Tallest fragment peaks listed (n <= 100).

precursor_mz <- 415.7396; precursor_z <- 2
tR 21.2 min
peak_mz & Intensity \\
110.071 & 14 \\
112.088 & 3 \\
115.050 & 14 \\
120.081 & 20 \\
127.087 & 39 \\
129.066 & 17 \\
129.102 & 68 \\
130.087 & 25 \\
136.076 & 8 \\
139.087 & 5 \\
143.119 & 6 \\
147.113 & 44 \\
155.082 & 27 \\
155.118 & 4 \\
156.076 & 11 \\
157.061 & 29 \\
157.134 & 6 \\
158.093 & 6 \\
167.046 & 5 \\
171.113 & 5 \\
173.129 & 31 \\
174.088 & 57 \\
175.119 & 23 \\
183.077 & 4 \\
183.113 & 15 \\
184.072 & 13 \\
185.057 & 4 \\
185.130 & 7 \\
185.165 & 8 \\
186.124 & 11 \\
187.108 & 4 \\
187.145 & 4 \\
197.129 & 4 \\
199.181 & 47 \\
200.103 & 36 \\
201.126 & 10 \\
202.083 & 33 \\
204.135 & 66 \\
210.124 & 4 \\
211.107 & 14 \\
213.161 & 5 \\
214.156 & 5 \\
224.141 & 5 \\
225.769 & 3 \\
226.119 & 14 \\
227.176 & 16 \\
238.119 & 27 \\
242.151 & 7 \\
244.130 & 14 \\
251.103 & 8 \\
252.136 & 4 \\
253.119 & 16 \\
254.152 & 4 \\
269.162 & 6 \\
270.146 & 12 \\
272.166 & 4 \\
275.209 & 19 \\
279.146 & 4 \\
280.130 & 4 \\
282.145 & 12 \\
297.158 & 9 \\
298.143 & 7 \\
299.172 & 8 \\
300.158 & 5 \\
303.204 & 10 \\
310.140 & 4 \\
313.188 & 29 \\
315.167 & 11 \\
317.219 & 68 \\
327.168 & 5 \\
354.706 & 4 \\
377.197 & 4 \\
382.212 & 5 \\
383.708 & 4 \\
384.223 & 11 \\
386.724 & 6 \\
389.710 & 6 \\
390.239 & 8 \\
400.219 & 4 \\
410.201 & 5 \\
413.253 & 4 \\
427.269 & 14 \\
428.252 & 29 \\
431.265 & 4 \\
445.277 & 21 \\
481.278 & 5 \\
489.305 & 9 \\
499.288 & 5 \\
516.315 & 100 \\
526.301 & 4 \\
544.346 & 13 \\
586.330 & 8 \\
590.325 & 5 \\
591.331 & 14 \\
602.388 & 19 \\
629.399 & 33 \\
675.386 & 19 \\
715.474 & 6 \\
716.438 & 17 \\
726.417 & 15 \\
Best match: NSLAQLGK
Estimated probability: 99%
Molecular formula: C35H63N11O12; Calculated mass: 829.4658 Da; Precursor mass error: -1.3 ppm; Matched intensity: 45%; Bonds covered: 7 of 7; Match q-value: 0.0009; Residues the ladder does not order: none
Interpreted peaks: 147.113 (y1), 204.135 (y2), 317.219 (y3), 445.277 (y4), 516.315 (y5), 629.399 (y6), 716.438 (y7), 202.083 (b2), 315.167 (b3), 129.102 (y1-H2O), 130.087 (y1-NH3), 186.124 (y2-H2O), 187.108 (y2-NH3), 427.269 (y4-H2O), 428.252 (y4-NH3), 499.288 (y5-NH3), 184.072 (b2-H2O), 185.057 (b2-NH3), 297.158 (b3-H2O), 298.143 (b3-NH3), 174.088 (a2), 299.172 (internal QLG), 313.188 (internal LAQ), 400.219 (internal SLAQ)

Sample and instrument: Species of origin: Triticum aestivum. The sample: material: protoplasts; genotype: transient expression of TaSGT1-GFP; treatment: bait TaSGT1-GFP; time: 16 h after transfection; extract: immunoprecipitation eluate. The digestion used trypsin. Fragmentation was done with HCD.